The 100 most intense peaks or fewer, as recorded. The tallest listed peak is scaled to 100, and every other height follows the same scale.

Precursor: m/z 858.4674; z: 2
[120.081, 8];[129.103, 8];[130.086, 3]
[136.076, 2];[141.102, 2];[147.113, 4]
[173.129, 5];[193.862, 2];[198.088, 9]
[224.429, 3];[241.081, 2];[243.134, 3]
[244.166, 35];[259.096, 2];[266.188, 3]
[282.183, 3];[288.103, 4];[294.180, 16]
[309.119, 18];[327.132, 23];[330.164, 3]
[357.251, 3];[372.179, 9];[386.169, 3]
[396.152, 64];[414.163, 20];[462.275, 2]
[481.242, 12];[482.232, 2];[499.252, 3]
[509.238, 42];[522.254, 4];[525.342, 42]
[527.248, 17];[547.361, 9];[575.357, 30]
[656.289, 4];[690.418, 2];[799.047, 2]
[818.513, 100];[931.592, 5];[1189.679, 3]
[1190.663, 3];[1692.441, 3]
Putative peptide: [Gln->pyro-Glu]-QSQSIEELPPVPALPK, 99%
Modifications: cyclisation to pyroglutamate on the N-terminus; Precursor mass error: +3.6 ppm; Matched intensity: 85%; Cleavages seen: 10 of 15; Residues the ladder does not order: Q1-Q3, P9-V11, P12-A13
Ion assignments: 818.513: y8, 396.152: b4-H2O, 509.238: b5-H2O, 525.342: y5, 244.166: y2, 575.357: int(PPVPAL), 327.132: b3, 414.163: b4, 309.119: b3-H2O, 527.248: b5, 294.180: int(PPV), 372.179: int(IEE), 129.103: y1-H2O, 931.592: y9, 147.113: y1, 656.289: b6, 1189.679: y11, 357.251: y3, 282.183: int(PAL), 130.086: y1-NH3, 499.252: a5, 243.134: int(IE), 330.164: int(SIE), 386.169: a4, 462.275: int(PPVPA)

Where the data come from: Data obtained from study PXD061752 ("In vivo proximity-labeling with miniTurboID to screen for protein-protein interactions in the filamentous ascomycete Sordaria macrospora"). The origin of the sample is Sordaria macrospora. Conditions of this sample: material: mycelium, biotin affinity-enriched proteins; medium: Biomalt maize medium. The proteins were cleaved with trypsin. Instrument for these spectra: Q Exactive HF. These are deconvoluted peaks, so an ion of higher charge, the precursor included, can appear at its 1+ m/z.